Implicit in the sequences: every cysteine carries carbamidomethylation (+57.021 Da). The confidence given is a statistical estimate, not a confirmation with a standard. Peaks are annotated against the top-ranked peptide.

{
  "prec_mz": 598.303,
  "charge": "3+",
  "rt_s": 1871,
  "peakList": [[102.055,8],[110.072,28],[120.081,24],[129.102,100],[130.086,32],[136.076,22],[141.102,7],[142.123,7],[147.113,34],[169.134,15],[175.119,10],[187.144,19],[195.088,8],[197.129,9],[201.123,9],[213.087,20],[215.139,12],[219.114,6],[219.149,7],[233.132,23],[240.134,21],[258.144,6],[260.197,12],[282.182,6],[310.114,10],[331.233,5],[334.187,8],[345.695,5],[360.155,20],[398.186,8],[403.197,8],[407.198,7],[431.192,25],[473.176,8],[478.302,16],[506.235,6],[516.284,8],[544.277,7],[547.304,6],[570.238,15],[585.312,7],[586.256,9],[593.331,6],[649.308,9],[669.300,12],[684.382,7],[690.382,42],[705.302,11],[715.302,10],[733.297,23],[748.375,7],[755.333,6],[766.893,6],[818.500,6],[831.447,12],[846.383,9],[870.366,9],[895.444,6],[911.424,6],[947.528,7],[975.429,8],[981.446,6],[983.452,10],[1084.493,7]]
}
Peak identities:
147.113	y1 +K
260.197	y2 +L
331.233	y3 +A
478.302	y4 +F
593.331	y5 +D
690.382	y6 +P
345.695	y6^2
947.528	y8 +EK
766.893	y13^2
398.186	b3 +M[Oxidation]IH
570.238	b5 +GD
733.297	b6 +Y
846.383	b7 +I
975.429	b8 +E
129.102	y1-H2O
130.086	y1-NH3
197.129	b2-CH4SO
334.187	b3-CH4SO
506.235	b5-CH4SO
669.300	b6-CH4SO
911.424	b8-CH4SO
233.132	a2
705.302	a6
310.114	int HGD
360.155	int PDF
431.192	int PDFA
473.176	int HGDY
544.277	int PDFAL
102.055	E immonium
110.072	H immonium
120.081	F immonium
136.076	Y immonium
Top candidate: M[Oxidation]IHGDYIEKPDFALK [very strong, 99%]
Elemental formula: C82H125N19O24S
Calculated monoisotopic mass: 1791.8866 Da
Protein match: SUN domain-containing protein 5 (SUN5, Q8TC36)
Protein positions: 188-202
Measured neutral mass: 1791.887 Da

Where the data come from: The sample under study is from Homo sapiens. Sample conditions: material: ejaculated spermatozoa. Protease for the digest: trypsin. Acquired with HCD fragmentation.